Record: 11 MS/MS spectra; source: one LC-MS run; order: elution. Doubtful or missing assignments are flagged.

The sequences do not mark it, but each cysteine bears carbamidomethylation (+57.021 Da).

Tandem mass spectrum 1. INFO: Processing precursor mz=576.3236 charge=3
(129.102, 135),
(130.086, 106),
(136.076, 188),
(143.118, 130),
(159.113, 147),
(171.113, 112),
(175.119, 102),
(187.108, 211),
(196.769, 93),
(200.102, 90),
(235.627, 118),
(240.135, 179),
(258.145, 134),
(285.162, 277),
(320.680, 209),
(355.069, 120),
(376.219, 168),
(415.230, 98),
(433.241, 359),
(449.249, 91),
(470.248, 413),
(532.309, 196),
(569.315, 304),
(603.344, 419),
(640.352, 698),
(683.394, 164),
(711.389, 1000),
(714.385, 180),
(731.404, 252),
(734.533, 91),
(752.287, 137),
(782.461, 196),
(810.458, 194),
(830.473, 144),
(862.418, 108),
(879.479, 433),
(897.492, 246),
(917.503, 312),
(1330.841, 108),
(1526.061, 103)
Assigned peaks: 376.219 is y(3) +TQK, 433.241 is y(4) +G, 532.309 is y(5) +V, 603.344 is y(6) +A, 731.404 is y(7) +Q, 830.473 is y(8) +V, 917.503 is y(9) +S, 470.248 is b(4), 235.627 is b(4) 2+, 569.315 is b(5) +V, 285.162 is b(5) 2+, 640.352 is b(6) +A, 320.680 is b(6) 2+, 711.389 is b(7) +A, 810.458 is b(8) +V, 897.492 is b(9) +S, 449.249 is b(9) 2+, 129.102 is y(1)-H2O, 130.086 is y(1)-NH3, 258.145 is y(2)-NH3, 415.230 is y(4)-H2O, 714.385 is y(7)-NH3, 879.479 is b(9)-H2O, 683.394 is a(7), 782.461 is a(8), 143.118 is internal VA-CO, 159.113 is internal VS-CO, 171.113 is internal VA, 187.108 is internal VS, 200.102 is internal QA
Best hit: RANQVAAVSVQAVGTQK [0.99]

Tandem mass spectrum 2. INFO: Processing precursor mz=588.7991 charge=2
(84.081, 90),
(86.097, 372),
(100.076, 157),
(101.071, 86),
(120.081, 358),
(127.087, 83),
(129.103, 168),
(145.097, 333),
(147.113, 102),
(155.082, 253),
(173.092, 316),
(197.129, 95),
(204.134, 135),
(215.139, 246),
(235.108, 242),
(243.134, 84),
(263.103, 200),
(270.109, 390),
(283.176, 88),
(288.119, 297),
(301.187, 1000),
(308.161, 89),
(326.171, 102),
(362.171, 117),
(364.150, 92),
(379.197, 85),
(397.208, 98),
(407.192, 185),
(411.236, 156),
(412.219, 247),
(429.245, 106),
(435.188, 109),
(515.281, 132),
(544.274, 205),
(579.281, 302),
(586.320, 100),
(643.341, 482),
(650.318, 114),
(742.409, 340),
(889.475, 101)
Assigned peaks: 147.113 is y(1) +K, 204.134 is y(2) +G, 301.187 is y(3) +P, 429.245 is y(4) +Q, 544.274 is y(5) +D, 643.341 is y(6) +V, 742.409 is y(7) +V, 889.475 is y(8) +F, 173.092 is b(2) +AT, 288.119 is b(3) +D, 435.188 is b(4) +F, 129.103 is y(1)-H2O, 283.176 is y(3)-H2O, 411.236 is y(4)-H2O, 412.219 is y(4)-NH3, 155.082 is b(2)-H2O, 270.109 is b(3)-H2O, 145.097 is a(2), 407.192 is a(4), 235.108 is internal DF-CO, 263.103 is internal DF, 362.171 is internal DFV, 364.150 is internal TDF, 84.081 is immonium K-NH3, 101.071 is immonium Q, 120.081 is immonium F
Best hit: ATDFVVDQPGK [0.99]

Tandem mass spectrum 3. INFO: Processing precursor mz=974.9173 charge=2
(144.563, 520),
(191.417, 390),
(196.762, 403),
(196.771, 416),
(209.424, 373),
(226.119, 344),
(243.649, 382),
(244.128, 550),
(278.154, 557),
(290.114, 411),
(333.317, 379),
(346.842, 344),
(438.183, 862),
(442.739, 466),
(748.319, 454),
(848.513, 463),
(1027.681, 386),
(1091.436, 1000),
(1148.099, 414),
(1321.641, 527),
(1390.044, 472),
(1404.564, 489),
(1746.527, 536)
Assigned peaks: 278.154 is y(2) +MK, 438.183 is y(3) +C, 748.319 is y(5) +FY, 1091.436 is y(8) +PDM, 1404.564 is y(11) +GQQ
Best hit: EATDKGQQPDMFYCMK [0.90]

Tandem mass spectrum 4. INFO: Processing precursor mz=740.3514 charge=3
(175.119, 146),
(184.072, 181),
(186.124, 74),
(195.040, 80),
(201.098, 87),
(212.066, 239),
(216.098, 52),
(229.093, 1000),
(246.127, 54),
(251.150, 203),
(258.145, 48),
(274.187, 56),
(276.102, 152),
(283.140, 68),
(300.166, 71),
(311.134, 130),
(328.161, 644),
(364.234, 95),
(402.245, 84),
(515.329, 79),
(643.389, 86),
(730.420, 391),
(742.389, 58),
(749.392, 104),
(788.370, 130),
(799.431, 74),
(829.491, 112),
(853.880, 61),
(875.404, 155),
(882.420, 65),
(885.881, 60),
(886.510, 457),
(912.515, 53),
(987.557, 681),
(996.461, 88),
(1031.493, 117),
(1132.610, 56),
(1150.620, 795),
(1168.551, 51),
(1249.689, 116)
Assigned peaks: 882.420 is y(7), 996.461 is y(8) +N, 251.150 is b(2) +LH, 364.234 is b(3) +I, 749.392 is b(7), 258.145 is y(2)-H2O
Best hit: LHISPSNMTNQNTNDYLEK [0.90]
Probable second peptide in the scan: TSGKPVAASLCIGPEGDM(ox)HGVSPGECAVR, charge 4, m/z 739.60; its peaks: 175.119 is y(1), 274.187 is y(2), 788.370 is y(7), 799.431 is b(9), 875.404 is y(8), 912.515 is b(10), 1031.493 is y(10), 1168.551 is y(11)

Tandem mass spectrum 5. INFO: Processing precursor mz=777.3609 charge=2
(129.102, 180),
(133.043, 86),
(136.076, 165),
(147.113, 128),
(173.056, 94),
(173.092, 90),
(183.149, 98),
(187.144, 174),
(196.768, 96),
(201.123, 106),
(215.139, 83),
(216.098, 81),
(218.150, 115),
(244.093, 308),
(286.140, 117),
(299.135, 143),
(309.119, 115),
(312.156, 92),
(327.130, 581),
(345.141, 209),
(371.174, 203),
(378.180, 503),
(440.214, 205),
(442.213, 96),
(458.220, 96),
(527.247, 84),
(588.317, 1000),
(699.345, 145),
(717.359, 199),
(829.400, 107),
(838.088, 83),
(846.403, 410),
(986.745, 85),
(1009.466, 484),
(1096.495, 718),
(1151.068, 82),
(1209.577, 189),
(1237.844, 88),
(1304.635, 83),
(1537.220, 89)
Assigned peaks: 147.113 is y(1) +K, 218.150 is y(2) +A, 378.180 is y(3) +C, 588.317 is y(5) +PI, 717.359 is y(6) +E, 846.403 is y(7) +E, 1009.466 is y(8) +Y, 1096.495 is y(9) +S, 1209.577 is y(10) +L, 173.056 is b(2) +GD, 244.093 is b(3) +A, 345.141 is b(4) +T, 458.220 is b(5) +L, 129.102 is y(1)-H2O, 201.123 is y(2)-NH3, 699.345 is y(6)-H2O, 327.130 is b(4)-H2O, 440.214 is b(5)-H2O, 527.247 is b(6)-H2O, 216.098 is a(3), 173.092 is internal AT, 187.144 is internal TL-CO, 215.139 is internal TL, 371.174 is internal PIC, 442.213 is internal PICA, 133.043 is immonium C(cam), 136.076 is immonium Y
Best hit: GDATLSYEEPICAK [0.99]

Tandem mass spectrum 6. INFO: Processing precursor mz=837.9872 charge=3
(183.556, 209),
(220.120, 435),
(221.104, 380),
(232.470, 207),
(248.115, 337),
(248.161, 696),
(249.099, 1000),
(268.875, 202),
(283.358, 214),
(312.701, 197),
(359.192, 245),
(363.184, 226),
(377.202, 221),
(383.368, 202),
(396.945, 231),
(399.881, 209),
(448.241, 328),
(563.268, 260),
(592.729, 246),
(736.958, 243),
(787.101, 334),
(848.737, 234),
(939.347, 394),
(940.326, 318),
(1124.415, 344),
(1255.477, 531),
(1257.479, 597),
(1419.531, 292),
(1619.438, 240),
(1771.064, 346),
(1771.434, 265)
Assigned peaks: 248.161 is y(2) +TK, 377.202 is y(3) +E, 448.241 is y(4) +A, 563.268 is y(5) +D, 1255.477 is y(10), 1257.479 is b(10), 359.192 is y(3)-H2O, 248.115 is b(2)-H2O, 249.099 is b(2)-NH3, 939.347 is b(8)-H2O, 940.326 is b(8)-NH3
Best hit: QHMDNEMAHYACDCWDAETK [0.90]

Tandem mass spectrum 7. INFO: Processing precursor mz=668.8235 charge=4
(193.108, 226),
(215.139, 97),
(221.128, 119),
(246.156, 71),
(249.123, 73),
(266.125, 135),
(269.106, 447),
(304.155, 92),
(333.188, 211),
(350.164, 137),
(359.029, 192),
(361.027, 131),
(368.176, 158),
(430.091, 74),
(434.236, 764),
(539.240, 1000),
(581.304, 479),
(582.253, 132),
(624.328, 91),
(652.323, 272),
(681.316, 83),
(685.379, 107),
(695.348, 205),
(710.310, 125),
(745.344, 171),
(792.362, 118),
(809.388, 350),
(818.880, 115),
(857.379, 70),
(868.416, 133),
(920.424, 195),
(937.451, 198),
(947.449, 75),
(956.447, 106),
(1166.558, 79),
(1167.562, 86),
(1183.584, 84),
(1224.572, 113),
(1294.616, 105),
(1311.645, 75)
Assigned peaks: 745.344 is y(13) 2+, 539.240 is b(4), 652.323 is b(5) +I, 1183.584 is b(10), 1166.558 is b(10)-NH3, 624.328 is a(5), 1167.562 is b(10)-NH3 isotope
Best hit: IHQCISISMLADKLNMSPEEAER [0.40]; else another sequence or form [0.60]

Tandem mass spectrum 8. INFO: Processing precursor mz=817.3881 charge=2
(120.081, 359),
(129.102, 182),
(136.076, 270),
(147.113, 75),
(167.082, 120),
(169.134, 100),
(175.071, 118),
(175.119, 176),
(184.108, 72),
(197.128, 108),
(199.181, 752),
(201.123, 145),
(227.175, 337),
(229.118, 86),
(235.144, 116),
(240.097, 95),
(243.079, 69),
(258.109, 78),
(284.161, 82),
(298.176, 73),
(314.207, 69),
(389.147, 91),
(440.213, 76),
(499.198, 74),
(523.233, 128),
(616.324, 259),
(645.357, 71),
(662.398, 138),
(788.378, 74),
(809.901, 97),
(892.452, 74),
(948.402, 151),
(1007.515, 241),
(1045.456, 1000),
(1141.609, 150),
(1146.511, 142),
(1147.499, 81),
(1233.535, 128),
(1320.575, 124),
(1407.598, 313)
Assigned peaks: 175.119 is y(1) +R, 616.324 is y(4) +FFF, 788.378 is y(6) +GD, 948.402 is y(7) +C, 1045.456 is y(8) +P, 523.233 is y(8) 2+, 1146.511 is y(9) +T, 1233.535 is y(10) +S, 1320.575 is y(11) +S, 1407.598 is y(12) +S, 227.175 is b(2) +II, 314.207 is b(3) +S, 1147.499 is b(11)-H2O, 199.181 is a(2), 175.071 is internal SS, 201.123 is internal IS, 120.081 is immonium F
Best hit: IISSSTPCGDFFFR [0.99]

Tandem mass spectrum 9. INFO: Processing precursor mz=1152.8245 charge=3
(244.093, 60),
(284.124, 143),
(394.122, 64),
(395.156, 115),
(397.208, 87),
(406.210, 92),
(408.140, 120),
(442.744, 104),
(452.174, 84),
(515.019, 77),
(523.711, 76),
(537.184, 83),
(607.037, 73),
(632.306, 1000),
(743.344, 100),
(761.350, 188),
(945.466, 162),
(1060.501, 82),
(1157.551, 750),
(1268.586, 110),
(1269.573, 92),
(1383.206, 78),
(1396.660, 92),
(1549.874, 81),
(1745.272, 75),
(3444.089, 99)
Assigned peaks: 406.210 is y(3) +CVK, 632.306 is y(5) +PE, 761.350 is y(6) +E, 945.466 is y(8) +AL, 1060.501 is y(9) +D, 1157.551 is y(10) +P, 408.140 is b(3) +YDE, 537.184 is b(4) +E, 743.344 is y(6)-H2O, 1268.586 is y(11)-NH3, 244.093 is internal DQ, 284.124 is internal PDA, 394.122 is internal DYD, 397.208 is internal PDAL
Best hit: YDEEGGGEEDQDYDLSQLQQPDALEPECVK [0.90]

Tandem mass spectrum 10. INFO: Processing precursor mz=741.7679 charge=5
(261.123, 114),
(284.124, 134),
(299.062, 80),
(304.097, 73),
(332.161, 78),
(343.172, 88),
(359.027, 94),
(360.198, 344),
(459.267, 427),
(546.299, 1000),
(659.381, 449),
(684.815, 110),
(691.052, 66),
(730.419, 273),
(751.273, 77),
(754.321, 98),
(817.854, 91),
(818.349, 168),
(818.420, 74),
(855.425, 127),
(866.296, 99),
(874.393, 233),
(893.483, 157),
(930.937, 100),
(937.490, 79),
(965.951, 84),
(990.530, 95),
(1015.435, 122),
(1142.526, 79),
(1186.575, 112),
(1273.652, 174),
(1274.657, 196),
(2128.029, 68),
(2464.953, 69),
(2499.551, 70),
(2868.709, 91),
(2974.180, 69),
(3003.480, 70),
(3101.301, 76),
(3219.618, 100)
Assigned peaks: 360.198 is y(3) +ANR, 459.267 is y(4) +V, 546.299 is y(5) +S, 659.381 is y(6) +L, 730.419 is y(7) +A, 893.483 is y(8) +Y, 990.530 is y(9) +P, 1273.652 is y(12) +PDA, 751.273 is b(6), 866.296 is b(7) +D, 817.854 is b(14) 2+, 874.393 is b(15) 2+ +L, 930.937 is b(16) 2+ +L, 343.172 is y(3)-NH3, 261.123 is internal PY, 284.124 is internal PDA, 332.161 is internal APY, 818.349 is b(14) 2+ isotope, 1274.657 is y(12) isotope
Best hit: TKDCMDDVHVSFAQLLSELNKPDAPYALSVANR [0.90]

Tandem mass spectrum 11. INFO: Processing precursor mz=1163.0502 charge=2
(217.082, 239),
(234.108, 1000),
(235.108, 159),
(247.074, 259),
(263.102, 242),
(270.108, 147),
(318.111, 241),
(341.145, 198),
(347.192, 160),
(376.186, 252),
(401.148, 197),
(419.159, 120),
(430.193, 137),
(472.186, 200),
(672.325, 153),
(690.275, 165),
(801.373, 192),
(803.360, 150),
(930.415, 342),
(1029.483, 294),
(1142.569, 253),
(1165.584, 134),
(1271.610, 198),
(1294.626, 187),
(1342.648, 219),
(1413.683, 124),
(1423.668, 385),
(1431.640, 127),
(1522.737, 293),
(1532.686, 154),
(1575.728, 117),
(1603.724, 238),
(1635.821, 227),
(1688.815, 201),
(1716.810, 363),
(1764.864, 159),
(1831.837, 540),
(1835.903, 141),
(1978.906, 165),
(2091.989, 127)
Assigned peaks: 234.108 is y(2) +SQ, 347.192 is y(3) +L, 1165.584 is y(10), 1294.626 is y(11) +E, 1423.668 is y(12) +E, 1522.737 is y(13) +V, 1635.821 is y(14) +L, 1764.864 is y(15) +E, 1835.903 is y(16) +A, 247.074 is b(2) +MD, 318.111 is b(3) +A, 419.159 is b(4) +T, 690.275 is b(7) +AAE, 803.360 is b(8) +L, 1431.640 is b(13), 1532.686 is b(14) +T, 1603.724 is b(15) +A, 1716.810 is b(16) +L, 1831.837 is b(17) +D, 1978.906 is b(18) +F, 2091.989 is b(19) +L, 217.082 is y(2)-NH3, 401.148 is b(4)-H2O, 472.186 is b(5)-H2O, 1575.728 is a(15), 1688.815 is a(16), 235.108 is internal DF-CO, 263.102 is internal DF, 376.186 is internal LDF
Best hit: MDATAAELVEERDTALDFLSQ [0.99]

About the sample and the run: Taxonomy: Dicentrarchus labrax. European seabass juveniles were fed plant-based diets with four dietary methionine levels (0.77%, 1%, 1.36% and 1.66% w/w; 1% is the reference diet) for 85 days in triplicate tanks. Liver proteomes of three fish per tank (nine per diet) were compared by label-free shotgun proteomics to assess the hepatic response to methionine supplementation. Proteolytic enzyme: trypsin. Instrument = Q Exactive.